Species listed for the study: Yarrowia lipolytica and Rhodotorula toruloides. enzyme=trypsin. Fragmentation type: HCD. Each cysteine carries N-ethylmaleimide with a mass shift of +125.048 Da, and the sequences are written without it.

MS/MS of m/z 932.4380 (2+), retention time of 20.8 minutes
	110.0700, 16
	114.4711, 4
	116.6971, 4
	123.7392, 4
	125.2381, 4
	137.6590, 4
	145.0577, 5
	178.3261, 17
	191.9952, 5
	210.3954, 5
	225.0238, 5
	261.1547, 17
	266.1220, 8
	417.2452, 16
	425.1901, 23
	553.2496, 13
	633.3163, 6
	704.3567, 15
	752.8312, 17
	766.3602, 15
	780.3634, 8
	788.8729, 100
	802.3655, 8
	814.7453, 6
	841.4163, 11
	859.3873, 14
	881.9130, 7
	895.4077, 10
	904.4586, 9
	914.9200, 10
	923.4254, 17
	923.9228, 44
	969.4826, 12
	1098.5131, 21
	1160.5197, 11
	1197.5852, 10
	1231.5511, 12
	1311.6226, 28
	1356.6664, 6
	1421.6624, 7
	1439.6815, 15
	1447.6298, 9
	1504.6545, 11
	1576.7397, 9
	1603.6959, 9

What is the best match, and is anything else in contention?
TWHQNVEQHASEGVNK 99%

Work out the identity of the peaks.
788.8729: y14++, 923.9228: precursor-NH3++, 1311.6226: y12, 425.1901: b3, 1098.5131: y10, 752.8312: b13++, 261.1547: y2, 923.4254: precursor-H2O++, 417.2452: y4, 110.0700: imm(H), 704.3567: y7, 1439.6815: y13, 766.3602: b6, 859.3873: b15++, 553.2496: b4, 969.4826: y9, 1231.5511: b10, 1504.6545: b13, 841.4163: y8, 1160.5197: b9, 1197.5852: y11, 895.4077: b7, 1603.6959: b14, 1576.7397: y14, 1447.6298: b12, 802.3655: b14++, 780.3634: y14-NH3++, 266.1220: HQ internal, 1421.6624: y13-H2O, 881.9130: y15++, 633.3163: y6

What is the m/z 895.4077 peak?
Ion b7 is the peak at m/z 895.4077: the first 7 residues (TWHQNVE), charge 1+.

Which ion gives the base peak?
The peak at m/z 788.8729 comes from y14++, that is, the last 14 residues (HQNVEQHASEGVNK), charge 2+.